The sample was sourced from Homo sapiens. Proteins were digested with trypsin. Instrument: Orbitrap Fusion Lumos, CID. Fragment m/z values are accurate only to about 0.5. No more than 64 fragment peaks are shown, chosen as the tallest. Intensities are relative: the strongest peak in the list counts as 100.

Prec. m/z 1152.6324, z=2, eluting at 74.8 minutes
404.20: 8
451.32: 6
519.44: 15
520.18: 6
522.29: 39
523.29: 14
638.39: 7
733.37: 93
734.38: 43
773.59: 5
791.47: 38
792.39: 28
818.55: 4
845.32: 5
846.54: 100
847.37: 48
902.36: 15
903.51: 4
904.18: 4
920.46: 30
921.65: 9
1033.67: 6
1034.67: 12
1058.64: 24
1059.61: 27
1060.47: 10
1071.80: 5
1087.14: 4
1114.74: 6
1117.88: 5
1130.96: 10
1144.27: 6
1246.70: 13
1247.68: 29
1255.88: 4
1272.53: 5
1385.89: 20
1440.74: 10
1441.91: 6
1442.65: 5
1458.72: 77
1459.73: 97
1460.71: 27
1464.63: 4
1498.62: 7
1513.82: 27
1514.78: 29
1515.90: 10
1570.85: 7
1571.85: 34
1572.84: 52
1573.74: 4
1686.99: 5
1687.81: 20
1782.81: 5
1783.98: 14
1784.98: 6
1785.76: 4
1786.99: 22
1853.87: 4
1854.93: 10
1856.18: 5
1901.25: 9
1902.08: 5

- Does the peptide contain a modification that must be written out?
  Modified: yes (a TMTpro tag on the N-terminus and a TMTpro tag on K16).

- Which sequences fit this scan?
  (+304.21)-VDVDIPDVNIEGPDAK(+304.21), almost certain, 99%

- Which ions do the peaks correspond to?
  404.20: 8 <b1>
451.32: 6 <y1>
519.44: 15 <b2>
520.18: 6 <none>
522.29: 39 <y2>
523.29: 14 <y2 M+1>
638.39: 7 <none>
733.37: 93 <b4>
734.38: 43 <none>
773.59: 5 <y5-H2O>
791.47: 38 <y5>
792.39: 28 <none>
818.55: 4 <a5>
845.32: 5 <none>
846.54: 100 <b5>
847.37: 48 <b5 M+1>
902.36: 15 <none>
903.51: 4 <none>
904.18: 4 <none>
920.46: 30 <y6>
921.65: 9 <y6 M+1>
1033.67: 6 <y7>
1034.67: 12 <none>
1058.64: 24 <b7>
1059.61: 27 <none>
1060.47: 10 <none>
1071.80: 5 <none>
1087.14: 4 <none>
1114.74: 6 <none>
1117.88: 5 <none>
1130.96: 10 <none>
1144.27: 6 <none>
1246.70: 13 <y9>
1247.68: 29 <none>
1255.88: 4 <none>
1272.53: 5 <none>
1385.89: 20 <none>
1440.74: 10 <y11-H2O>
1441.91: 6 <y11-H2O M+1>
1442.65: 5 <none>
1458.72: 77 <y11>
1459.73: 97 <none>
1460.71: 27 <none>
1464.63: 4 <none>
1498.62: 7 <none>
1513.82: 27 <b11>
1514.78: 29 <b11 M+1>
1515.90: 10 <none>
1570.85: 7 <b12>
1571.85: 34 <y12>
1572.84: 52 <none>
1573.74: 4 <none>
1686.99: 5 <y13>
1687.81: 20 <none>
1782.81: 5 <b14>
1783.98: 14 <none>
1784.98: 6 <none>
1785.76: 4 <none>
1786.99: 22 <none>
1853.87: 4 <b15>
1854.93: 10 <none>
1856.18: 5 <none>
1901.25: 9 <none>
1902.08: 5 <none>

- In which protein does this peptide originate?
  Neuroblast differentiation-associated protein AHNAK (AHNAK, Q09666), residues 4816 to 4831.